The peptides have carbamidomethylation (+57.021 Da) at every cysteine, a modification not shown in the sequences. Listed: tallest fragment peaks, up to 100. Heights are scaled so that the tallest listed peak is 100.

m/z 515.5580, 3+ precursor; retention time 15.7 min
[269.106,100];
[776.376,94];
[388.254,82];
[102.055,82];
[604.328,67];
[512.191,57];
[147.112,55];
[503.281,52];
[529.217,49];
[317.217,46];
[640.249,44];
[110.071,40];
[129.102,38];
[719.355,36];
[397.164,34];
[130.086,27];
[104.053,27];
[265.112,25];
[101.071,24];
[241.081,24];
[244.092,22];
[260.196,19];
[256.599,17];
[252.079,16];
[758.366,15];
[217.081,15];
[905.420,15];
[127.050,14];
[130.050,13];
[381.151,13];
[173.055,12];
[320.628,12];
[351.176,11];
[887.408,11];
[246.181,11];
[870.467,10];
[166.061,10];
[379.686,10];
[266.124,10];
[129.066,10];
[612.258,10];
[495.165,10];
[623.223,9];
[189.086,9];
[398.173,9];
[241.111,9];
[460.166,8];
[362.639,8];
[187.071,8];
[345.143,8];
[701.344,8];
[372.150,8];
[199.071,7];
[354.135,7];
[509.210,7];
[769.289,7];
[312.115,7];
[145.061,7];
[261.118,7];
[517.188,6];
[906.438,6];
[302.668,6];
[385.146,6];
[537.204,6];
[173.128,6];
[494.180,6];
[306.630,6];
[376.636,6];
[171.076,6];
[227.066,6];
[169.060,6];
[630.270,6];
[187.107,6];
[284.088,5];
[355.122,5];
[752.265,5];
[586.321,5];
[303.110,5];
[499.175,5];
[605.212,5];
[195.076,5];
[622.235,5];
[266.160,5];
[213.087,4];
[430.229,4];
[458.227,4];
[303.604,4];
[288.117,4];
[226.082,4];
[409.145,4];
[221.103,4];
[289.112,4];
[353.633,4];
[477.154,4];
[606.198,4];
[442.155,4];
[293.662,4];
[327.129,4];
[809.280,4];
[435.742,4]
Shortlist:
  MHQDQEGDTDAGLK [very high]
Chemical formula: C61H97N19O26S | Monoisotopic mass: 1543.6573 Da | Mass error: -3.3 ppm | Share of listed intensity explained: 78% | From protein: Microtubule-associated protein tau (MAPT, P10636) | Residues: 31-44 | Neutral mass: 1543.652 Da | Cleavage: one end was not made by the enzyme | Order taken from the database: M1-H2
Identified fragments:
269.106 b2
776.376 y8
388.254 y4
102.055 Imm-E
604.328 y6
512.191 b4
147.112 y1
503.281 y5
317.217 y3
640.249 b5
110.071 Imm-H
129.102 y1-H2O
719.355 y7
397.164 b3
130.086 y1-NH3
104.053 Imm-M
101.071 Imm-Q
244.092 int QD
260.196 y2
256.599 b4^2
758.366 y8-H2O
217.081 int DT
905.420 y9
381.151 int HQD
173.055 int GD
320.628 b5^2
351.176 y7-H2O^2
887.408 y9-H2O
379.686 y8-H2O^2
266.124 int HQ
129.066 int AG
612.258 a5
495.165 b4-NH3
623.223 b5-NH3
189.086 int DT-CO
241.111 a2
187.071 int EG
701.344 y7-H2O
372.150 int QDQ
199.071 int DT-H2O
509.210 int HQDQ
769.289 b6
312.115 b5-NH3^2
145.061 int GD-CO
302.668 y6^2
385.146 b6^2
494.180 b4-H2O
376.636 b6-NH3^2
169.060 int EG-H2O
630.270 y12-NH3^2
752.265 b6-NH3
586.321 y6-H2O
622.235 b5-H2O
288.117 int TDA
293.662 y6-H2O^2
809.280 b7-NH3

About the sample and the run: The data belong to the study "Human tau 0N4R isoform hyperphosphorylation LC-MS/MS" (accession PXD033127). Source species: Homo sapiens. The sample: material: recombinant tau 0N4R protein; genotype: wild type tau; treatment: PKA then SAPK4 phosphorylation. The peptides come from proteins digested with trypsin. Data acquired on Q Exactive.